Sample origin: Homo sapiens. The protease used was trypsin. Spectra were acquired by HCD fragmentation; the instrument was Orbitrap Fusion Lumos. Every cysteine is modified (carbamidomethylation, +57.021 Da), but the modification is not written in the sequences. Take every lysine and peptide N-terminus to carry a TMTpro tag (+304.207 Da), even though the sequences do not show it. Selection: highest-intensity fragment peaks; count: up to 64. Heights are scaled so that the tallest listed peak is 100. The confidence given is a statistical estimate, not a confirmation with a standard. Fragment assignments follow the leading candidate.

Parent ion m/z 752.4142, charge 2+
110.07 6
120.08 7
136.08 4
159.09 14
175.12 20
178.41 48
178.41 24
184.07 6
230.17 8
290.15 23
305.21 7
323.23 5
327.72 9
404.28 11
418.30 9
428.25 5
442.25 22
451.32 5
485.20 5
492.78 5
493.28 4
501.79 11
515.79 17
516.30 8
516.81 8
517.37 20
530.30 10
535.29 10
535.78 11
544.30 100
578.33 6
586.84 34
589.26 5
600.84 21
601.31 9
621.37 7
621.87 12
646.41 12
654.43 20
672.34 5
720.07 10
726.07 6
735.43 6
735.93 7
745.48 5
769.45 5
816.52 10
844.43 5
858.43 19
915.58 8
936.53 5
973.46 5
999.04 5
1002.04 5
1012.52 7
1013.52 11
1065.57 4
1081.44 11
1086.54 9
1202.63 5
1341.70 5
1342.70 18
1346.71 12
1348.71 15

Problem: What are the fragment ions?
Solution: 175.12 y1 +R, 290.15 y2 +D, 589.26 y5 +SPD, 858.43 y8 +VAV, 973.46 y9 +D, 1086.54 y10 +L, 418.30 b1 +L, 646.41 b3 +LD, 745.48 b4 +V, 816.52 b5 +A, 915.58 b6 +V, 485.20 y4-17, 305.21 cleaved tag

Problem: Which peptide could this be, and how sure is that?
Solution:
  LLDVAVSPDDR, 90%